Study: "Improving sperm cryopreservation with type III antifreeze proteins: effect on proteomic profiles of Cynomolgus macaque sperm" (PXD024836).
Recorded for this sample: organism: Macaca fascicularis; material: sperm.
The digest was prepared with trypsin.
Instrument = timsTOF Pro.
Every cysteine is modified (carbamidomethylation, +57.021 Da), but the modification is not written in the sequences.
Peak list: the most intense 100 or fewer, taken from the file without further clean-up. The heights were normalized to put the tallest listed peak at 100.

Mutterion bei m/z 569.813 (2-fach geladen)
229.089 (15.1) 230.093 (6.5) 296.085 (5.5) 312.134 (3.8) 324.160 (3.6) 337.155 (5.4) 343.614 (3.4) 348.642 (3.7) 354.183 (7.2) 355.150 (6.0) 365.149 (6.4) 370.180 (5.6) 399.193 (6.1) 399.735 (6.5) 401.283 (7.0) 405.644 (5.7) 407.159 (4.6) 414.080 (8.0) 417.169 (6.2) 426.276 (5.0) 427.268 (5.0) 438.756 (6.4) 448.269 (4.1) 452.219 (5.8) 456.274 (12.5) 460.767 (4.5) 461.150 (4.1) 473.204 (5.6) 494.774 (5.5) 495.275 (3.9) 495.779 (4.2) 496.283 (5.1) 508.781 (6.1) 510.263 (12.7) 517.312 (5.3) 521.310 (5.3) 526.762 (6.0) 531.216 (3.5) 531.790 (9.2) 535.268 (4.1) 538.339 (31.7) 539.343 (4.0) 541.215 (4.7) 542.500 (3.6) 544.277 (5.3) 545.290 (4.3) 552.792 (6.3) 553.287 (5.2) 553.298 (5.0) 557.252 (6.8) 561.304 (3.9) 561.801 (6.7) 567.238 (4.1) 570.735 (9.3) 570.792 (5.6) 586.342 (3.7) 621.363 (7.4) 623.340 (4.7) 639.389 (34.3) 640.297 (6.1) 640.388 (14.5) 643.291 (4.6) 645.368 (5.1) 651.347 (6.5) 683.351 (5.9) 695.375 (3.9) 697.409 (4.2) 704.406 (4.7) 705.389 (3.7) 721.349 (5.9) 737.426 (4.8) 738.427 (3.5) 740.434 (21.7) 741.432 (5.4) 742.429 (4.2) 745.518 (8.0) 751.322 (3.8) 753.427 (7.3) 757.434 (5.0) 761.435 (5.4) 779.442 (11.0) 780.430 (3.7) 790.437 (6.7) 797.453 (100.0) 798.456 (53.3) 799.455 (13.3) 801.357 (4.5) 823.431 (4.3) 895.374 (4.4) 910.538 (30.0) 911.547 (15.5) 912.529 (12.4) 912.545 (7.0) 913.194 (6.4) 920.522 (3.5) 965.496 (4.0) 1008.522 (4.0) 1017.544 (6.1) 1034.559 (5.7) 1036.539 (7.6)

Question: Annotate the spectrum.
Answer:
401.283  y_3 +LLR
538.339  y_4 +H
639.389  y_5 +T
740.434  y_6 +T
797.453  y_7 +G
910.538  y_8 +L
229.089  b_2 +NN
399.193  b_4 +LG
521.310  y_4-NH3
779.442  y_7-H2O
780.430  y_7-NH3
324.160  b_3-H2O
561.304  precursor-NH3 2+
539.343  y_4 13C
640.388  y_5 13C
741.432  y_6 13C
742.429  y_6 13C2
798.456  y_7 13C
799.455  y_7 13C2
911.547  y_8 13C
912.545  y_8 13C2

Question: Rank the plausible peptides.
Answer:
- NNLGTTHLLR: 99%

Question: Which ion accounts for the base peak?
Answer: m/z 797.453 is identified as y_7, representing the last 7 residues (GTTHLLR), charge 1+.

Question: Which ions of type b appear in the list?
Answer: b2 and b4.

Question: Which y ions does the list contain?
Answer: y3, y4, y5, y6, y7 and y8.

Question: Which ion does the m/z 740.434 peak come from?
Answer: m/z 740.434 is assigned as y_6, that is, the last 6 residues (TTHLLR), charge 1+.